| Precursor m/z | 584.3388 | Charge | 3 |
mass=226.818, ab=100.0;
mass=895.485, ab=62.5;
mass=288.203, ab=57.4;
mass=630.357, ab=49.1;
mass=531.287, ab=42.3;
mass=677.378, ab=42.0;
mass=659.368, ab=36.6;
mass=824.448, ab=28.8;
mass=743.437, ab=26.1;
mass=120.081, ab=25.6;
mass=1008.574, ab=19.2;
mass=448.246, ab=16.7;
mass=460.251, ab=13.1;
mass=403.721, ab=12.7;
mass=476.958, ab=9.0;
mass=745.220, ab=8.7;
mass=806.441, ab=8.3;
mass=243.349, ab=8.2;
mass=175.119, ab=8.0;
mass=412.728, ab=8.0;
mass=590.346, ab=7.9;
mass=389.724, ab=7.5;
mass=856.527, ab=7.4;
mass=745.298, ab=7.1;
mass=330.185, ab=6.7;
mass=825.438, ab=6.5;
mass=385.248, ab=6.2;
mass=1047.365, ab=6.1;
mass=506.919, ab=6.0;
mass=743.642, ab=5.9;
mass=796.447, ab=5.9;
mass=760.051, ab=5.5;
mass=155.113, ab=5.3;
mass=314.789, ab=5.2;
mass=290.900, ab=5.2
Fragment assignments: imm. F 120.081 | y1 175.119 | y2 288.203 | y4 460.251 | y5 531.287 | b3 590.346 | y6 630.357 | b4 677.378 | y7 743.437 | a5 796.447 | b5-H2O 806.441 | b5 824.448 | y8 856.527 | b6 895.485 | b7 1008.574
First choice: (+304.21)-EVGSFALLVAGDLR
P(correct): 98%
Elemental formula: C73[13C]7H132N18[15N]2O23
Theoretical neutral mass: 1749.9950 Da
Precursor mass error: -0.2 ppm
Backbone bonds with an ion: 10 of 13
Source protein: Uncharacterized protein (Bd2726, Q6MJP4)
Species: Bdellovibrio bacteriovorus
Measured neutral mass: 1749.995 Da
Order taken from the database: E1-G3, G11-D12

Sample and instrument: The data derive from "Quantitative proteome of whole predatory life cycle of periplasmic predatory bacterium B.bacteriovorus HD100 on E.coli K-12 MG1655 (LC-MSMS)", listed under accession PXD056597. Sample source (organism): Bdellovibrio bacteriovorus HD100. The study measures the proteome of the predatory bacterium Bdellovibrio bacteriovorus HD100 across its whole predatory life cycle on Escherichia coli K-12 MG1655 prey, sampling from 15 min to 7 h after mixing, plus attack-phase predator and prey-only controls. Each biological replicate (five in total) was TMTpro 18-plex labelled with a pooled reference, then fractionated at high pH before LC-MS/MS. Recorded for this sample: strain: HD100 and K-12 MG1655; material: cell pellet; genotype: wild type; medium: Ca/HEPES buffer. The peptides result from digestion with trypsin. Data were collected on Orbitrap Fusion Lumos.